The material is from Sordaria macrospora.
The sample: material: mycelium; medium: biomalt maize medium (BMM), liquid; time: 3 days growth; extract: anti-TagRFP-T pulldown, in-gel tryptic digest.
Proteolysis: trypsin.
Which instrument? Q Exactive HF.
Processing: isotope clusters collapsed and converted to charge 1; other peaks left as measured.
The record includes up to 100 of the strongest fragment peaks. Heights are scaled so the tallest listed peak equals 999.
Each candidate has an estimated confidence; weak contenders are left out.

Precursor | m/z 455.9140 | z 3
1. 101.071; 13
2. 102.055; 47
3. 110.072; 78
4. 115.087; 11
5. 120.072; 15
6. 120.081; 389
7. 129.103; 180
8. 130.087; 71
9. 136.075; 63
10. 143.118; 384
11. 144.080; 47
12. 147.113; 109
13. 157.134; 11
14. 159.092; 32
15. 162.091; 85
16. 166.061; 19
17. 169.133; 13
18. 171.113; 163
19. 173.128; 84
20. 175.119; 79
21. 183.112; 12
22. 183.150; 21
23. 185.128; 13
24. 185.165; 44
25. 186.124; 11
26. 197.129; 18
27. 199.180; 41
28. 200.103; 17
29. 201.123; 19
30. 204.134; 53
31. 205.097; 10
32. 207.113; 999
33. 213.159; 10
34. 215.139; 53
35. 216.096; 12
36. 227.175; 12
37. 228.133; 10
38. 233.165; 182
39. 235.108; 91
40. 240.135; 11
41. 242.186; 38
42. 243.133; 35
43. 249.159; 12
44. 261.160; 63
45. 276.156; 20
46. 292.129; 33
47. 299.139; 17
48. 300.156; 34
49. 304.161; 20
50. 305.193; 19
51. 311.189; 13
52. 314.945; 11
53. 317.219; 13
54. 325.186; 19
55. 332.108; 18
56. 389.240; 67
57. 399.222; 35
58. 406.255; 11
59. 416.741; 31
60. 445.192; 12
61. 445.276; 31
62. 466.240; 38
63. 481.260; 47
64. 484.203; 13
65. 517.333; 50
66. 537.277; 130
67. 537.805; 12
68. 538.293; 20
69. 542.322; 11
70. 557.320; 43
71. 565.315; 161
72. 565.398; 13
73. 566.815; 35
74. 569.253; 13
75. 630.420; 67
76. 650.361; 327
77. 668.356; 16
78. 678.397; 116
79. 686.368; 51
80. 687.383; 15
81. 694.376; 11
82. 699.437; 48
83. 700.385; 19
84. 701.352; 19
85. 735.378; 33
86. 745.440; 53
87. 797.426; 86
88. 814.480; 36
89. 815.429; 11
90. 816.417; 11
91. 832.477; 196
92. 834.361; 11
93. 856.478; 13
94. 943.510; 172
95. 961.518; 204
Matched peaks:
| m/z | ion |
|---|---|
| 147.113 | y1 |
| 276.156 | y2 |
| 389.240 | y3 |
| 517.333 | y4 |
| 630.420 | y5 |
| 745.440 | y6 |
| 832.477 | y7 |
| 416.741 | y7^2 |
| 961.518 | y8 |
| 481.260 | y8^2 |
| 537.805 | y9^2 |
| 235.108 | b2 |
| 292.129 | b3 |
| 129.103 | y1-H2O |
| 130.087 | y1-NH3 |
| 943.510 | y8-H2O |
| 537.277 | b10-NH3^2 |
| 207.113 | a2 |
| 143.118 | internal-GL-CO |
| 171.113 | internal-GL |
| 205.097 | internal-FG |
| 215.139 | internal-LE-CO |
| 242.186 | internal-LK |
| 243.133 | internal-LE |
| 300.156 | internal-GLE |
| 332.108 | internal-ESD |
| 445.192 | internal-LESD |
| 102.055 | imm. E |
| 120.081 | imm. F |
Sequence: SFGLESDLKLEK
Posterior probability: 99%
Also possible: none in contention
Molecular formula: C61H100N14O21
Theoretical neutral mass: 1364.7187 Da
Error: +1.0 ppm
Intensity explained: 60%
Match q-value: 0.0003
Taxon: Sordaria macrospora
Order not shown by the fragments: S1-F2